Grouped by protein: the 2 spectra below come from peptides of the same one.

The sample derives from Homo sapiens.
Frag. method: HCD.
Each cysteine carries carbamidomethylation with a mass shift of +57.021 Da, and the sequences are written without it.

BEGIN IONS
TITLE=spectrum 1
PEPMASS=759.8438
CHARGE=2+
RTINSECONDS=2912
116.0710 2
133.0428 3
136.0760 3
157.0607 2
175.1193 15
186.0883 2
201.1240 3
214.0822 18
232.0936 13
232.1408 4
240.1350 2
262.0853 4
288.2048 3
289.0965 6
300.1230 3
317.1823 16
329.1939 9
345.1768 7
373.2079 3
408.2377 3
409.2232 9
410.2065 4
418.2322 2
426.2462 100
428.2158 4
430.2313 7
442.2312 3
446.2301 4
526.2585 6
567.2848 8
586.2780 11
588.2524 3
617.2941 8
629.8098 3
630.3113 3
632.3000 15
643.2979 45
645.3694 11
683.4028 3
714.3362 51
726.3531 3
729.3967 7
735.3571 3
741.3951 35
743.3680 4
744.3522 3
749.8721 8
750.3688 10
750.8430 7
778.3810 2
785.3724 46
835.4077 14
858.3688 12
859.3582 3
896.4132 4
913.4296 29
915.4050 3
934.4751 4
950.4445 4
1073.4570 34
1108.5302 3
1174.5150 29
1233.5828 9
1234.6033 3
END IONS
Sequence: SSGLTCQAAGCPPGR - 0.99
Assigned peaks:
133.0428 imm. C(cam)
157.0607 b2-H2O
175.1193 y1
214.0822 b3-H2O
232.0936 b3
232.1408 y2
262.0853 TC internal
289.0965 CQ internal
317.1823 a4
329.1939 y3
345.1768 b4
408.2377 y4-H2O
409.2232 y4-NH3
418.2322 a5
426.2462 y4
428.2158 b5-H2O
446.2301 b5
586.2780 y5
588.2524 b6-H2O
643.2979 y6
714.3362 y7
750.8430 prec-H2O^2
785.3724 y8
859.3582 b9-NH3
896.4132 y9-NH3
913.4296 y9
915.4050 b10-H2O
1073.4570 y10
1174.5150 y11

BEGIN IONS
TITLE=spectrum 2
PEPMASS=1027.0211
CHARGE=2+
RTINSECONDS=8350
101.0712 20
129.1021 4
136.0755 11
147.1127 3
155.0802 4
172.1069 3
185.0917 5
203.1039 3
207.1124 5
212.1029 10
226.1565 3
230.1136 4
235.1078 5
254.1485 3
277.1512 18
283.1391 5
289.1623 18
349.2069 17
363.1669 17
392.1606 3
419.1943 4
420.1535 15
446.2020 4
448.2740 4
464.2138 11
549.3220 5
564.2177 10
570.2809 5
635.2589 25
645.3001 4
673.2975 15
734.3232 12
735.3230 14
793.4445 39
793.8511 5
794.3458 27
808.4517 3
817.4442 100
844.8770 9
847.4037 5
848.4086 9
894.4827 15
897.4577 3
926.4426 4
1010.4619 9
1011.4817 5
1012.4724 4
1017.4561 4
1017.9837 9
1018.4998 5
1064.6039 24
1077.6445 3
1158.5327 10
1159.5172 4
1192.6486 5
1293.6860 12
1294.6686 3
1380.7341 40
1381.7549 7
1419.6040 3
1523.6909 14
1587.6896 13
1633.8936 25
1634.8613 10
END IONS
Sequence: TTGCPGVSTQGLTPFTVTTK - 0.99
Assigned peaks:
101.0712 imm. Q
129.1021 y1-H2O
147.1127 y1
155.0802 PG internal
185.0917 b2-H2O
203.1039 b2
212.1029 TQ-H2O internal
230.1136 TQ internal
254.1485 PGV internal
349.2069 y3
392.1606 a4
420.1535 b4
448.2740 y4
549.3220 y5
645.3001 a7
673.2975 b7
793.4445 y7
817.4442 y16^2
894.4827 y8
897.4577 y17^2
1018.4998 prec-NH3^2
1064.6039 y10
1192.6486 y11
1293.6860 y12
1380.7341 y13
1633.8936 y16

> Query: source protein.
IgGFc-binding protein (FCGBP, Q9Y6R7).